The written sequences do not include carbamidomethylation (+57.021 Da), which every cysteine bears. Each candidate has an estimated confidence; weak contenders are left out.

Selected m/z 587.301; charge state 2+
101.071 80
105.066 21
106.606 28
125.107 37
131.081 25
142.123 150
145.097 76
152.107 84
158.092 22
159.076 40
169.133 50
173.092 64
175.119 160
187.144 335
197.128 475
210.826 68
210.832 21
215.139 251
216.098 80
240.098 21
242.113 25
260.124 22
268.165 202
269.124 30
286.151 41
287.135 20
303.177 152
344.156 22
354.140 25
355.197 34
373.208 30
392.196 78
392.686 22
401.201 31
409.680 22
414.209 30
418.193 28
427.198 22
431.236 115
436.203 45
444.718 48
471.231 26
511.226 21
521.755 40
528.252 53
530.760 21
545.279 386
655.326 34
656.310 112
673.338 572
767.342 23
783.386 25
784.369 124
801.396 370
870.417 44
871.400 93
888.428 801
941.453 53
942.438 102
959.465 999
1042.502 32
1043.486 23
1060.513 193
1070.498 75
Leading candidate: LTASQQNQQR
Confidence in the match: almost certain
Modifications: none
Elemental formula: C46H80N18O18
Matched intensity: 89%
Backbone bonds with an ion: 9 of 9
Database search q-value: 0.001
Protein: Apolipoprotein B (APOB, A0A8V0XV56)
Annotation:
- 175.119: y1 +R
- 303.177: y2 +Q
- 431.236: y3 +Q
- 545.279: y4 +N
- 673.338: y5 +Q
- 801.396: y6 +Q
- 401.201: y6++
- 888.428: y7 +S
- 444.718: y7++
- 959.465: y8 +A
- 1060.513: y9 +T
- 530.760: y9++
- 215.139: b2 +LT
- 373.208: b4 +AS
- 158.092: y1-NH3
- 286.151: y2-NH3
- 414.209: y3-NH3
- 528.252: y4-NH3
- 656.310: y5-NH3
- 784.369: y6-NH3
- 392.686: y6-NH3++
- 870.417: y7-H2O
- 871.400: y7-NH3
- 436.203: y7-NH3++
- 941.453: y8-H2O
- 942.438: y8-NH3
- 471.231: y8-H2O++
- 1042.502: y9-H2O
- 1043.486: y9-NH3
- 521.755: y9-H2O++
- 197.128: b2-H2O
- 268.165: b3-H2O
- 355.197: b4-H2O
- 187.144: a2
- 131.081: int AS-CO
- 145.097: int TA-CO
- 159.076: int AS
- 173.092: int TA
- 216.098: int SQ
- 242.113: int TAS-H2O
- 260.124: int TAS
- 269.124: int ASQ-H2O
- 287.135: int ASQ
- 344.156: int SQQ
- 101.071: imm. Q

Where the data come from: Conditions of this sample: material: paint reconstruction (mock-up). Proteins were proteolysed with trypsin. Fragmentation: HCD.